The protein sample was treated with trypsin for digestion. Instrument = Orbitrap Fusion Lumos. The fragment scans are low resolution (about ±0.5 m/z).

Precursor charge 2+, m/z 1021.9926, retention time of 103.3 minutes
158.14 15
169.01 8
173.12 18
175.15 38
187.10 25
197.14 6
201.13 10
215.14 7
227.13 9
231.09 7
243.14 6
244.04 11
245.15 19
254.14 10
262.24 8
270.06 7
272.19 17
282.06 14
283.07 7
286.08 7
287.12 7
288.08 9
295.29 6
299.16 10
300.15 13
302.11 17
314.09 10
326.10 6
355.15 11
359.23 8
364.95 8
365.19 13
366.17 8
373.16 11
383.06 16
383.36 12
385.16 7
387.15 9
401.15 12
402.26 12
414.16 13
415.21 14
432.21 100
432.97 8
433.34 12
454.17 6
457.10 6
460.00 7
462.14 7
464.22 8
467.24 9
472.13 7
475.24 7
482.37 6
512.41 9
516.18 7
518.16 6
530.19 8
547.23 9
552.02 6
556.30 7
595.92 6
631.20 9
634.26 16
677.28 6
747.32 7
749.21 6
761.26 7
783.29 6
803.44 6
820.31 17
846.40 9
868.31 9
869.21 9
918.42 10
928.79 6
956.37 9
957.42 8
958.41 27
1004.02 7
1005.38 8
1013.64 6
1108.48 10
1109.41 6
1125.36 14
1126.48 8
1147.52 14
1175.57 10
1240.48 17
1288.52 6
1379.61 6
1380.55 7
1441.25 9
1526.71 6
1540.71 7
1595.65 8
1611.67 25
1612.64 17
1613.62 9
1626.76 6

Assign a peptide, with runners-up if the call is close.
  EGLTVFRDQEFSSDLGSR 99%

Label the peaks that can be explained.
175.15 y1
262.24 y2
432.21 y4
547.23 y5
634.26 y6
868.31 y8
1125.36 y10
1240.48 y11
187.10 b2
300.15 b3
401.15 b4
803.44 b7
918.42 b8
1175.57 b10
1611.67 b14
158.14 y1-NH3
244.04 y2-H2O
245.15 y2-NH3
302.11 y3-NH3
414.16 y4-H2O
415.21 y4-NH3
530.19 y5-NH3
1108.48 y10-NH3
1379.61 y12-NH3
1526.71 y13-NH3
169.01 b2-H2O
282.06 b3-H2O
383.06 b4-H2O
272.19 a3
373.16 a4
472.13 a5
1147.52 a10
1109.41 y10-NH3 isotope
1126.48 y10 isotope
1612.64 b14 isotope

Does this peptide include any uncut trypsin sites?
Cleavage was missed after R7, for a total of 1.